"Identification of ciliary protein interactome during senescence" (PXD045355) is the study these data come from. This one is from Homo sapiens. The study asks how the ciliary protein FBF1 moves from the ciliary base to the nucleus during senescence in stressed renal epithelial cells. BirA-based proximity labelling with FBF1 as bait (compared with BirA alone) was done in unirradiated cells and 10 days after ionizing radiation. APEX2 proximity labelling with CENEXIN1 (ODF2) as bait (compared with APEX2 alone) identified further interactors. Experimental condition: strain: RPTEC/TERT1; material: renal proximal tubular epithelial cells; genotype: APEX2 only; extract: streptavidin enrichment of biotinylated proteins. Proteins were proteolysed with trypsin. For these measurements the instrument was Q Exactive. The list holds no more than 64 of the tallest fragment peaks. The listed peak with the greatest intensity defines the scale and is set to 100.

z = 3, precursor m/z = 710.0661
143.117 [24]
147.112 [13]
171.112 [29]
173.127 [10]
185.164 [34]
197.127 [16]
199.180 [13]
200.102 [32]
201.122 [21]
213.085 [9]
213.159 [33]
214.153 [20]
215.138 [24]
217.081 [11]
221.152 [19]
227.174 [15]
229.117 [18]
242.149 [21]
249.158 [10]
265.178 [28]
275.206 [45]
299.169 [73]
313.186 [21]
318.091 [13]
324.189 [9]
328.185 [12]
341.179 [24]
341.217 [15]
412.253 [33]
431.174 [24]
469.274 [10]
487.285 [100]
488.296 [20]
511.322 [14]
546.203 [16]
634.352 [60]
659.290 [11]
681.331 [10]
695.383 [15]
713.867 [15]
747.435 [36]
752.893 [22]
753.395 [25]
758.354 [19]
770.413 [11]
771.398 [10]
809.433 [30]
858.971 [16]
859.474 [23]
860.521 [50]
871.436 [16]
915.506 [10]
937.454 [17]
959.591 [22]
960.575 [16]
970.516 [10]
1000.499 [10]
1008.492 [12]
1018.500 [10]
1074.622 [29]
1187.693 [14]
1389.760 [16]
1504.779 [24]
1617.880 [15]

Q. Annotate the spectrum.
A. 147.112 is y1 | 275.206 is y2 | 487.285 is y4 | 634.352 is y5 | 747.435 is y6 | 860.521 is y7 | 959.591 is y8 | 1074.622 is y9 | 1187.693 is y10 | 1389.760 is y12 | 695.383 is y12²⁺ | 1504.779 is y13 | 752.893 is y13²⁺ | 809.433 is y14²⁺ | 858.971 is y15²⁺ | 915.506 is y16²⁺ | 171.112 is b2 | 299.169 is b3 | 412.253 is b4 | 511.322 is b5 | 469.274 is y4-H2O | 143.117 is a2 | 185.164 is internal LV-CO | 199.180 is internal LL-CO | 200.102 is internal AQ | 201.122 is internal ID-CO | 213.085 is internal PD | 213.159 is internal LV | 214.153 is internal QL-CO | 227.174 is internal LL | 229.117 is internal ID | 242.149 is internal QL | 313.186 is internal AQL | 318.091 is internal DSD | 328.185 is internal VID | 341.179 is internal PDK | 341.217 is internal QLV | 431.174 is internal IDSD | 753.395 is y13²⁺ M+1 | 859.474 is y15²⁺ M+1

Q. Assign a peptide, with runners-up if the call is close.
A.
1. VAQLVIDSDLDVLLFPDKK | confident

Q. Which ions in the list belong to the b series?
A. b2, b3, b4 and b5.